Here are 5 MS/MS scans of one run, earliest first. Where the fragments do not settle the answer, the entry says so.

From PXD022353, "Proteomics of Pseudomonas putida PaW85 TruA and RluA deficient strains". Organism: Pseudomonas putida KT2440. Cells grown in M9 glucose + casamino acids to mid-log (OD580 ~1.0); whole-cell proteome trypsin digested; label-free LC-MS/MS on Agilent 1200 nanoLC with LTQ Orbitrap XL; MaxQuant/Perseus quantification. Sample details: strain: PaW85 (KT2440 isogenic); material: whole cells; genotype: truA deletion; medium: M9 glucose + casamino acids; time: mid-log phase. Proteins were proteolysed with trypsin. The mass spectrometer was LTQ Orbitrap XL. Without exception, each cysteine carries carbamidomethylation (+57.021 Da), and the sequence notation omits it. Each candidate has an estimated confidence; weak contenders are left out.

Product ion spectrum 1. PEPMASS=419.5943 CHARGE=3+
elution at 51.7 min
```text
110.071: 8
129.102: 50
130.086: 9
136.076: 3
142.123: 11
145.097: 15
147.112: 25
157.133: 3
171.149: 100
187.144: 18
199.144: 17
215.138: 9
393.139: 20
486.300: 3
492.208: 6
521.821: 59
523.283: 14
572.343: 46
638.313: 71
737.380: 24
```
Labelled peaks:
mz,ion
129.102,y1-H2O
130.086,y1-NH3
147.112,y1
187.144,a2
215.138,b2
486.300,y8^2
521.821,y9^2
572.343,y10^2
Suggested sequence: LTAGLREIQKK
Est. probability: 0.90
Next best: none
Share of listed intensity explained: 43%
Cleavages seen: 4 of 10
Observed mass: 1255.761 Da

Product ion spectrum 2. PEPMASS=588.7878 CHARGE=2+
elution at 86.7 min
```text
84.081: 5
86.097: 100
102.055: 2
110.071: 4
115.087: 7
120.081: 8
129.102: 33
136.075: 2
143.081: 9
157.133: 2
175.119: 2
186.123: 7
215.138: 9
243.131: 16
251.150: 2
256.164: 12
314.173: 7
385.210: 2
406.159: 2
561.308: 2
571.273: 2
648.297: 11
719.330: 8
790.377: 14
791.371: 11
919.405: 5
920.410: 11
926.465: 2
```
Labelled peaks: none
Suggested sequence: no peptide assigned
Observed mass: 1175.561 Da

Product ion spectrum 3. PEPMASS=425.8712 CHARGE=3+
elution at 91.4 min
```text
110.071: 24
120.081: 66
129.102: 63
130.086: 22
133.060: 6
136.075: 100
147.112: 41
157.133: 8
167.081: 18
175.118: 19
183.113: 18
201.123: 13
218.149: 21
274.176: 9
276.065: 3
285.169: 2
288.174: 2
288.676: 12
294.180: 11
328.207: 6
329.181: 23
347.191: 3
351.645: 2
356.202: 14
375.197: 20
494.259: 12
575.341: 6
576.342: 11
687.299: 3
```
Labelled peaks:
mz,ion
120.081,imm F
129.102,y1-H2O
130.086,y1-NH3
136.075,imm Y
147.112,y1
201.123,y2-NH3
218.149,y2
329.181,y3-H2O
347.191,y3
494.259,y4
Suggested sequence: KFNDNYFEAK
Est. probability: 0.90
Next best: none
Share of listed intensity explained: 65%
Cleavages seen: 4 of 9
Observed mass: 1274.592 Da

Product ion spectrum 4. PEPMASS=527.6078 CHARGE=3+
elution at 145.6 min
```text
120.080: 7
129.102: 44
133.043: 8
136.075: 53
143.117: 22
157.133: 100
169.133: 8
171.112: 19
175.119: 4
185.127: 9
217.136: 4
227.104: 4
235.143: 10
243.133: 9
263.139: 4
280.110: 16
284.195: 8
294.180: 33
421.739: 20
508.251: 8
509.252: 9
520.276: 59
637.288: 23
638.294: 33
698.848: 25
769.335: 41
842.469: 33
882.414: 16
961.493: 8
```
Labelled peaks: none
Suggested sequence: unidentified
Observed mass: 1579.802 Da

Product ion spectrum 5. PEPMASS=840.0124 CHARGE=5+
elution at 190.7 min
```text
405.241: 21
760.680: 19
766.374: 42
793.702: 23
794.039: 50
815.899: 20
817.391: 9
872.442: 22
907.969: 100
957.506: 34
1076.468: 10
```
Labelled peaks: none
Suggested sequence: none found
Observed mass: 4195.026 Da